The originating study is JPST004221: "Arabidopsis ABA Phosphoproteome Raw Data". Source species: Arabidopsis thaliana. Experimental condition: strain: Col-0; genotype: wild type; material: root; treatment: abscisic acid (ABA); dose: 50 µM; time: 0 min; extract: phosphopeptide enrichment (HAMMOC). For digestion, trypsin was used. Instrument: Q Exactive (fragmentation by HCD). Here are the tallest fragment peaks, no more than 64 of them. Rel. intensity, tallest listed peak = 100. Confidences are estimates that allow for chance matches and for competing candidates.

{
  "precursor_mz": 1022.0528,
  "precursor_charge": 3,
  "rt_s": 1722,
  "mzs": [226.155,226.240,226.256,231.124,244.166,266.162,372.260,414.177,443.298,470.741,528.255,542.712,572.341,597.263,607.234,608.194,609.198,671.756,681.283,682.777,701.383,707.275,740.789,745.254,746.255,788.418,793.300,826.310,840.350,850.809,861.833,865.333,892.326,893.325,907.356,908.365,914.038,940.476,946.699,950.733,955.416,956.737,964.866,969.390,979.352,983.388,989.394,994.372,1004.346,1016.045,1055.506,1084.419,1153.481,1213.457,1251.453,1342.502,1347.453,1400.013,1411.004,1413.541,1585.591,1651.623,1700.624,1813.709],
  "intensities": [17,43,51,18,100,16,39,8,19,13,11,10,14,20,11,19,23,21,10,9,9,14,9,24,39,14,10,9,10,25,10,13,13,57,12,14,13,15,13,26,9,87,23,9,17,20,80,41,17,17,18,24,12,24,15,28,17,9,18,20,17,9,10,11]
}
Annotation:
y2 +PK	244.166
y3 +K	372.260
y4 +A	443.298
y5 +E	572.341
y6 +E	701.383
y7 +S	788.418
y8 +S(+79.97)	955.416
y10 +DT(+79.97)	1251.453
y11^2+ +I	682.777
y14 +GDD	1651.623
y14^2+	826.310
y15^2+ +A	861.833
y24^2+	1400.013
y25^3+ +H	979.352
b2 +KH	266.162
b5 +TDD	597.263
b7 +QD	840.350
b8 +E	969.390
b9 +D	1084.419
b9^2+	542.712
b10 +E	1213.457
b10^2+	607.234
b11 +E	1342.502
b11^2+	671.756
b12 +A	1413.541
b12^2+	707.275
b14 +GD	1585.591
b14^2+	793.300
b15 +D	1700.624
b15^2+	850.809
b16 +I	1813.709
b16^2+	907.356
b17^2+ +D	964.866
b24^2+	1411.004
y2-H2O	226.155
y10-H3PO4	1153.481
parent-H3PO4^3+	989.394
parent-H2O^3+	1016.045
Candidate: KHTDDQDEDEEAGDDIDT(+79.97)S(+79.97)SEEAKPK
Estimated confidence: highly likely
Close rivals: KHTDDQDEDEEAGDDIDT(+79.97)SS(+79.97)EEAKPK [less likely]
The peaks do not settle the modification site.
Elemental formula: C115H180N32O62P2
Matched intensity: 54%
Observed mass: 3063.137 Da
Order taken from the database: T3-D5, Q6-D7, G13-D14, P25-K26